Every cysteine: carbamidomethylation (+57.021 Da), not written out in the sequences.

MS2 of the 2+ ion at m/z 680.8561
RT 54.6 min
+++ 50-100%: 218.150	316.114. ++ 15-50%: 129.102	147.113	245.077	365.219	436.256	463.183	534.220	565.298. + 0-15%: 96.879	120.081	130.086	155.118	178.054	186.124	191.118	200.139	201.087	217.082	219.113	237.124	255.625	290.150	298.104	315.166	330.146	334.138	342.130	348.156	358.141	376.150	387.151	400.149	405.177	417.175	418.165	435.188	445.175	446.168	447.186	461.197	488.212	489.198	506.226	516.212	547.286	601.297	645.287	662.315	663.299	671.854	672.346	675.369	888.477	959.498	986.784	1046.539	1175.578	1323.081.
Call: GKESANVAQESLK (90%)
Mods: none | Calculated mass: 1359.6994 Da | Cleavages seen: 6 of 12 | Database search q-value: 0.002 | Species: Saccharomyces cerevisiae | Precursor neutral mass: 1359.698 Da
Explained peaks: y1-H2O at 129.10; y1-NH3 at 130.09; y1 at 147.11; b2 at 186.12; b3 at 315.17; precursor-H2O²⁺ at 671.85; precursor-NH3²⁺ at 672.35; y6 at 675.37; y8 at 888.48; y9 at 959.50; y10 at 1046.54; y11 at 1175.58

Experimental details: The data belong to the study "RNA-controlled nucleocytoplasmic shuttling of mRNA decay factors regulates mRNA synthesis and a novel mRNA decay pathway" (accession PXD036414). The sample is from Saccharomyces cerevisiae. Sample details: treatment: anti-FLAG pull-down (bait Xrn1-FLAG); extract: SDS-PAGE in-gel tryptic digest. Proteins were subjected to digestion with trypsin. The spectra come from Q Exactive, and fragmentation was by HCD.